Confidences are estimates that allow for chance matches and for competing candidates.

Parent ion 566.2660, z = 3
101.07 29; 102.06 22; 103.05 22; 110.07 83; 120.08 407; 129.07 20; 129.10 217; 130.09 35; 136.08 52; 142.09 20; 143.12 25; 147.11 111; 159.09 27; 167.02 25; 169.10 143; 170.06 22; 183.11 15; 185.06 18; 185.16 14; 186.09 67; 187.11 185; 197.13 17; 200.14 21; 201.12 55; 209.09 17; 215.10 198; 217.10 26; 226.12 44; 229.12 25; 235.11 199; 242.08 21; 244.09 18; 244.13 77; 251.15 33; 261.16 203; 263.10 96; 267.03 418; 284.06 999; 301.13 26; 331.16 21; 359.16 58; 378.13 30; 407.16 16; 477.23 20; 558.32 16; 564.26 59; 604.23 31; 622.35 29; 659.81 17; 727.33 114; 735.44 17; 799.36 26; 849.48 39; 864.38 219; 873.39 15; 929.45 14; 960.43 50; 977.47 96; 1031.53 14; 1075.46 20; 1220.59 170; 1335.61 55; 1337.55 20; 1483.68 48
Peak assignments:
* 110.07 = imm. H
* 120.08 = imm. F
* 129.10 = y1-H2O+
* 130.09 = y1-NH3+
* 136.08 = imm. Y
* 147.11 = y1+
* 187.11 = a2+
* 215.10 = b2+
* 235.11 = int. DF-CO
* 244.13 = y2-NH3+
* 251.15 = int. IH
* 261.16 = y2+
* 263.10 = int. DF
* 301.13 = int. HY
* 359.16 = y3-NH3+
* 378.13 = int. DFD
* 407.16 = int. FDSG
* 477.23 = y4+
* 564.26 = y5+
* 727.33 = y6+
* 799.36 = y14++
* 864.38 = y7+
* 960.43 = y8-NH3+
* 977.47 = y8+
* 1220.59 = y11+
* 1335.61 = y12+
Peptide: VDFDSGVIHYSTDNK - 99%
Chemical formula: C74H109N19O27
Monoisotopic mass: 1695.7740 Da
Precursor error: +1.3 ppm
Organism: Danio rerio
Neutral mass: 1695.776 Da
Residues whose order the peaks leave open: S5-V7, T12-D13

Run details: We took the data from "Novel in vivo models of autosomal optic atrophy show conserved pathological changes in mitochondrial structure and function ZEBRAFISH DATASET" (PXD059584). This one is from Danio rerio. Peptides were generated by digestion with trypsin. Measurements were performed with Q Exactive as the instrument. Fragment peaks have been charge-reduced to 1+ wherever their charge could be determined.